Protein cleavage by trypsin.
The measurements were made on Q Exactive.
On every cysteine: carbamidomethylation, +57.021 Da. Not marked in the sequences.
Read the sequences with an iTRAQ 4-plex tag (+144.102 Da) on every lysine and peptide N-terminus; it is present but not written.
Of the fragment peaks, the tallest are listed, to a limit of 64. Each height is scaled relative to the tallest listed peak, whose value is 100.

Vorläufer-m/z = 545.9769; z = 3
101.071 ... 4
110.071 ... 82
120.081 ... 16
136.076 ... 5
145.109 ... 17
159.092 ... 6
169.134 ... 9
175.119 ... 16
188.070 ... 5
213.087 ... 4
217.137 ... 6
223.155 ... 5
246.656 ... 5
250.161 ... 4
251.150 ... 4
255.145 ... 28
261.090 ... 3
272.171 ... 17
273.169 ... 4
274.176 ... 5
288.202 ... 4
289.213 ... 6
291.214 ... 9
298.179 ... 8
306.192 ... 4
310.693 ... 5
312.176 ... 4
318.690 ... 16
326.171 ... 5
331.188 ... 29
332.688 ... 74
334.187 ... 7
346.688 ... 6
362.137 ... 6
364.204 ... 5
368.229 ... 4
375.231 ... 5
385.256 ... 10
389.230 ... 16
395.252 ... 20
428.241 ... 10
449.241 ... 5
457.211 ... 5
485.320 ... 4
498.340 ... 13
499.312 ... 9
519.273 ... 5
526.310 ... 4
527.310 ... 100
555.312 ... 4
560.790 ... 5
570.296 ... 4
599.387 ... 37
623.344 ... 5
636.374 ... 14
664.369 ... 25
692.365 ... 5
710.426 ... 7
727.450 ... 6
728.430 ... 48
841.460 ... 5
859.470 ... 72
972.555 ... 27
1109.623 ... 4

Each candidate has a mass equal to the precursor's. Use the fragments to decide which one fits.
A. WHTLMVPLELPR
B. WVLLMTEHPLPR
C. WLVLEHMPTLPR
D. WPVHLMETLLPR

Option D. b and y ions with a match: 4 for A, 4 for B, 4 for C and 17 for D.

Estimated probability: 0.99
Peaks accounted for:
110.071	imm(H)
145.109	whole tag
159.092	imm(W)
175.119	y1
223.155	int HL-CO
251.150	int HL
255.145	y2-NH3
261.090	int ME
272.171	y2
331.188	b1
332.688	b4^2
334.187	int PVH
362.137	int MET
368.229	y3-NH3
385.256	y3
389.230	b5^2
428.241	b2
498.340	y4
499.312	a3
519.273	b7^2
527.310	b3
555.312	y9^2
560.790	b8-H2O^2
599.387	y5
636.374	a4
664.369	b4
710.426	y6-H2O
728.430	y6
841.460	y7-H2O
859.470	y7
972.555	y8
1109.623	y9